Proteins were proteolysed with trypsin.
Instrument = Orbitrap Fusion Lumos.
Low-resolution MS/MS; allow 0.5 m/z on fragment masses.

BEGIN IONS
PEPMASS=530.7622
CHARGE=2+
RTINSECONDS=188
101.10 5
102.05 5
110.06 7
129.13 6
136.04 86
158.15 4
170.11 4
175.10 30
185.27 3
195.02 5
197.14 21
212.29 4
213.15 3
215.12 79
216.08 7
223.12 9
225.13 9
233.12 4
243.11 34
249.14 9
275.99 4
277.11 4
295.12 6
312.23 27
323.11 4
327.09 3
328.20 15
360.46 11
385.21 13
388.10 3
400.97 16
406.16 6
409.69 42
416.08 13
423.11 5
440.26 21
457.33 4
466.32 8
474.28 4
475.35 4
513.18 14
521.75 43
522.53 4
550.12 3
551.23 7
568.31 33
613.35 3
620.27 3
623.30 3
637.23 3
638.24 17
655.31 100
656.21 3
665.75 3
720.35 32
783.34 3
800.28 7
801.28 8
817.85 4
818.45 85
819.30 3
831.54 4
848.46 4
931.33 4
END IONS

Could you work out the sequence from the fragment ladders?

Converting the precursor at m/z 530.7622 (2+) to neutral mass gives 1059.510 Da.

The y series is read from the C-terminus and starts from water plus a proton (19.018):
y1 175.10: +156.08 = R
y2 312.23: +137.13 = H
y3 440.26: +128.03 = K/Q
y4 568.31: +128.05 = K/Q
y5 655.31: +87.00 = S
y6 818.45: +163.14 = Y
Last y ion to whole peptide (MH+): 242.07 = possibly E + L/I, or K/Q + N

From the N-terminus, the b series, with one proton (1.007) as its origin:
b2 243.11: +242.10 = possibly E + L/I, or K/Q + N
b3 406.16: +163.05 = Y

Combined: <gap 242.10>YS(K/Q)(K/Q)HR. These steps give only the mass of each gap.

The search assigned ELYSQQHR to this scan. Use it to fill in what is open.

- EL: calculated 242.127, observed 242.10
Calculated mass 1059.510 Da; observed 1059.510 Da.

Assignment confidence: very strong
Labelled peaks:
102.05 a1
110.06 imm. H
136.04 imm. Y
158.15 y1-NH3
175.10 y1
215.12 a2
225.13 b2-H2O
243.11 b2
295.12 y2-NH3
312.23 y2
328.20 y5++
388.10 b3-H2O
406.16 b3
409.69 y6++
440.26 y3
466.32 y7++
521.75 parent-H2O++
551.23 y4-NH3
568.31 y4
638.24 y5-NH3
655.31 y5
656.21 y5 isotope
801.28 y6-NH3
818.45 y6
819.30 y6 isotope